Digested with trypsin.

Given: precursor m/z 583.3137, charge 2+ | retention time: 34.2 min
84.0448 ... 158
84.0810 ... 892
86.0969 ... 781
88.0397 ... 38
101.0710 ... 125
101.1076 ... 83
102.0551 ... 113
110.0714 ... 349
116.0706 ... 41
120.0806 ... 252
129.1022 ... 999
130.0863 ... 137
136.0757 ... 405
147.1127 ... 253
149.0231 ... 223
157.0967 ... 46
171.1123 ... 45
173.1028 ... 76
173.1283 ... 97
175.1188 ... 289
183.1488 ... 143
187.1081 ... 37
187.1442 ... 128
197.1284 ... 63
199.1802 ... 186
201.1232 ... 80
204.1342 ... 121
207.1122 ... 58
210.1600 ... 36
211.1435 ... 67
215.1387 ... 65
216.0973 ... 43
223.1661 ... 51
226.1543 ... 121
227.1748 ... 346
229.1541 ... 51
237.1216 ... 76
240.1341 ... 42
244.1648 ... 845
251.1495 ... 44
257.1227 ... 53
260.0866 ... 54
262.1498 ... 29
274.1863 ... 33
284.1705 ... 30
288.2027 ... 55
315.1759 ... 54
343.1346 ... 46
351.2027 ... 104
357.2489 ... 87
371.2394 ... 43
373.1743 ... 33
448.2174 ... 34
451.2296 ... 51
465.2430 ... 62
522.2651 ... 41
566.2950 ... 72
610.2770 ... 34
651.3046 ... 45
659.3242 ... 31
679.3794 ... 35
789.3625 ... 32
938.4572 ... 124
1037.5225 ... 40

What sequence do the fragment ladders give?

Precursor neutral mass is 1164.613 Da (m/z 583.3137, charge state 2+).

The y-ion series, read from the C-terminus, with a start of 19.018 (water plus a proton):
y1 147.1127: +128.0949 = K
y2 204.1342: +57.0215 = G
y3 351.2027: +147.0685 = F
y4 465.2430: +114.0403 = N
y5 566.2950: +101.0520 = T
y6 679.3794: +113.0844 = L/I
y? 938.4572: +259.0778 = an unread stretch
y? 1037.5225: +99.0653 = V
From the final y ion to the full peptide (MH+): 128.10 = K

Result: KV[gap 259.0778]LTNFGK, incomplete where a mass is shown. Any L could be I.

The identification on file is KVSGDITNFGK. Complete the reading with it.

- SGD: calculated 259.080, observed 259.0778
Total: 1164.614 Da calculated, 1164.613 Da from the precursor.

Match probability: 0.99
Peak assignments:
84.0810	K-NH3 immonium
86.0969	L/I immonium
88.0397	D immonium
101.1076	a1
120.0806	F immonium
129.1022	y1-H2O
130.0863	y1-NH3
147.1127	y1
187.1081	y2-NH3
204.1342	y2
210.1600	b2-H2O
211.1435	b2-NH3
260.0866	int SGD
351.2027	y3
373.1743	int SGDI
448.2174	y4-NH3
465.2430	y4
566.2950	y5
679.3794	y6
938.4572	y9
1037.5225	y10